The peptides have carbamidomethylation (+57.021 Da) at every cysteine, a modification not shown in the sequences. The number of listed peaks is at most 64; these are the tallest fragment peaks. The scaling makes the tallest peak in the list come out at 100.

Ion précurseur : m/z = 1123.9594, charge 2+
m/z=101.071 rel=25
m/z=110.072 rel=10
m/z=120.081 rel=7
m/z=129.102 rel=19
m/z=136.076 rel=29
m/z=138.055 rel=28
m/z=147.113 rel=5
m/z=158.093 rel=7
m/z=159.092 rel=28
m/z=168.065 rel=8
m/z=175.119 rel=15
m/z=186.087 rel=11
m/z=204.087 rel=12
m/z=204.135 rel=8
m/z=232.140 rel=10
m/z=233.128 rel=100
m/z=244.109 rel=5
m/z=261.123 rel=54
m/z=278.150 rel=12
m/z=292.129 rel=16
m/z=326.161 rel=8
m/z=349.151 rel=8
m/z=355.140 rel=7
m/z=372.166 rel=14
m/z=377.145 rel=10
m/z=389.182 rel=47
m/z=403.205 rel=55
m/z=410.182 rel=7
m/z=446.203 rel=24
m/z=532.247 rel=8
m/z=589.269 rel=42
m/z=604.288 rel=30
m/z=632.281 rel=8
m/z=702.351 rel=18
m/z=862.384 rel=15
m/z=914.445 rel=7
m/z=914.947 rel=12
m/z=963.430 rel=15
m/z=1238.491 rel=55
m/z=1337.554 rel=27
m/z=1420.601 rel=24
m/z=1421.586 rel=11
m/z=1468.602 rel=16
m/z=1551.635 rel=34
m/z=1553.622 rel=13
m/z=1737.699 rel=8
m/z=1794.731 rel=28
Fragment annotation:
175.12,y1
232.14,y2
403.21,y4
532.25,y5
589.27,y6
702.35,y7
862.38,y8
963.43,y9
1238.49,y11
1337.55,y12
1468.60,y13
261.12,b2
389.18,b3
446.20,b4
632.28,b5
158.09,y1-NH3
1551.64,y14-CH4SO
1794.73,y16-CH4SO
233.13,a2
604.29,a5
186.09,QG internal
244.11,GW internal
292.13,YQ internal
349.15,YQG internal
372.17,QGW internal
101.07,immonium Q
136.08,immonium Y
159.09,immonium W
Peptide call: PYQGWM[Oxidation]MVDCTCLGEGNGR
Posterior probability: 95%
Close rivals: PYQGWMM[Oxidation]VDCTCLGEGNGR - 5%
PTMs: oxidation on M6
Formula: C92H139N27O31S4
Precursor mass error: +1.3 ppm
Intensity explained: 77%
Backbone bonds with an ion: 15 of 18
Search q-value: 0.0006
Protein: Fibronectin (FN1, Q28377)
Protein positions: 204-222
Taxon: Equus caballus

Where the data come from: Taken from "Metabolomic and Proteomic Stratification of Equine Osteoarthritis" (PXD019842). The sample originates from Equus caballus. Protein digestion was performed with trypsin. Instrument | Q Exactive.